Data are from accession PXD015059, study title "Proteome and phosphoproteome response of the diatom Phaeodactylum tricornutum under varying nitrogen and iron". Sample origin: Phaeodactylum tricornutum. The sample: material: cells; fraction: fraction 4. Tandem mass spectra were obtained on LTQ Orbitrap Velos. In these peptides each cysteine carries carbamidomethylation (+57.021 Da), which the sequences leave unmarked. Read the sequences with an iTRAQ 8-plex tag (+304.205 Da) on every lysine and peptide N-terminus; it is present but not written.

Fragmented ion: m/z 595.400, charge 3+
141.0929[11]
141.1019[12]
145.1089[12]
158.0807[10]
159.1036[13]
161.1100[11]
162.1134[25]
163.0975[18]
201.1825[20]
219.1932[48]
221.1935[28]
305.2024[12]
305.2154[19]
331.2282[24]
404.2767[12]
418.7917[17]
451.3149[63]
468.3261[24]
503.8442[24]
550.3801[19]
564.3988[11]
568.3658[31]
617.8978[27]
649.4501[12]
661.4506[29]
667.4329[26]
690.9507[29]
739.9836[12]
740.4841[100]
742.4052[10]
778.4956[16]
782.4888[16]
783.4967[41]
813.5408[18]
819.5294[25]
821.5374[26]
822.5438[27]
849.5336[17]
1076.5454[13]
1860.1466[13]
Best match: VKVAEVVK (99%)
Mods: only the fixed ones
Molecular formula: C61[13C]21H146N19[15N]3O20
Calculated mass: 1783.1699 Da
Explained intensity: 36%
Stretches of unproven order: none
Explained peaks: 451.3149: y1; 568.3658: b5 2+; 690.9507: y7 2+; 617.8978: b6 2+; 667.4329: b7 2+; 503.8442: b4 2+; 468.3261: b3 2+; 550.3801: y2; 305.2154: intact tag; 849.5336: y5; 418.7917: b2 2+; 778.4956: y4; 649.4501: y3; 404.2767: b1